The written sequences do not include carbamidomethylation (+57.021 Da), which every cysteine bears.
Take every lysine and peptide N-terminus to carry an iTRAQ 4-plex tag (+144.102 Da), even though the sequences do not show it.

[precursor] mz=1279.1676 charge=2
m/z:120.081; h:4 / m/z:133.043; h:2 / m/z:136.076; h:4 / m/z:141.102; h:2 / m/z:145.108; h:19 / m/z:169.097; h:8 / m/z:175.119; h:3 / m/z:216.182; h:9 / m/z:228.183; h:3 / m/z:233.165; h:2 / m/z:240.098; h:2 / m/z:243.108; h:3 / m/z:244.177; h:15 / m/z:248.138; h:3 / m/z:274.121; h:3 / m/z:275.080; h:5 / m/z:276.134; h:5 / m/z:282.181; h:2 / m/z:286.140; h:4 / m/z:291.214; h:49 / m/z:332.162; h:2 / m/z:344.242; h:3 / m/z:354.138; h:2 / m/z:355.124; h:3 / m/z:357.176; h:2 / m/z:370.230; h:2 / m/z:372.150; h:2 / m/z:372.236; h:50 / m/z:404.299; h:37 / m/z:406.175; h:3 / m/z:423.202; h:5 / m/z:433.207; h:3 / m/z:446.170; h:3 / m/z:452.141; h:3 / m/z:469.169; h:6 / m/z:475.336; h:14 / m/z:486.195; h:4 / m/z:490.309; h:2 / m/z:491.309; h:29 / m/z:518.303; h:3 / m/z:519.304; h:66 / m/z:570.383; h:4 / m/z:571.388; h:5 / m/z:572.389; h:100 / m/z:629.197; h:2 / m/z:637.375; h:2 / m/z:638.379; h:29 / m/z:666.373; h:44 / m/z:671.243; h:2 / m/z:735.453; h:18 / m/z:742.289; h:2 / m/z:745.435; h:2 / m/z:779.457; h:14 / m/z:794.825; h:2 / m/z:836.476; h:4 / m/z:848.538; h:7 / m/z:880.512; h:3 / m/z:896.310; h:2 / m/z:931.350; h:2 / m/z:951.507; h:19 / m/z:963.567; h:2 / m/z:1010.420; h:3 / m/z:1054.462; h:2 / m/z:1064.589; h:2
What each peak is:
120.08 → Imm-F
133.04 → Imm-C(cam)
136.08 → Imm-Y
141.10 → int(PA-CO)
145.11 → intact tag
169.10 → int(PA)
216.18 → a1
243.11 → int(NQ)
244.18 → b1
248.14 → int(QF-CO)
274.12 → int(LC)
275.08 → int(CN)
276.13 → int(QF)
282.18 → int(PAL)
286.14 → int(IGD)
291.21 → y1
332.16 → int(YPA)
344.24 → a2
357.18 → int(QDL)
372.15 → int(QQD)
372.24 → b2
404.30 → y2
423.20 → int(QFF)
433.21 → int(FIGD)
446.17 → int(GDLC)
475.34 → y3
486.20 → int(NQQD)
491.31 → a3
519.30 → b3
572.39 → y4
638.38 → a4
666.37 → b4
735.45 → y5
779.46 → b5
836.48 → b6
848.54 → y6
951.51 → b7
963.57 → y7
1064.59 → b8
Sequences that fit: {"VQFFIGDLCNQQDLYPALK": "99%"}
PTMs: only the fixed ones
Elemental formula: C112[13C]6H181N27[15N]2O32S
Share of listed intensity explained: 90%
Bond coverage: 15 of 18
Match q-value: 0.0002
Protein match: Sterol-4-alpha-carboxylate 3-dehydrogenase, decarboxylating (Nsdhl, Q9R1J0)
Observed mass: 2556.321 Da
Residues the ladder does not order: C9-Q12

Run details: Source organism: Mus musculus. Protein cleavage by trypsin. For these measurements the instrument was Q Exactive.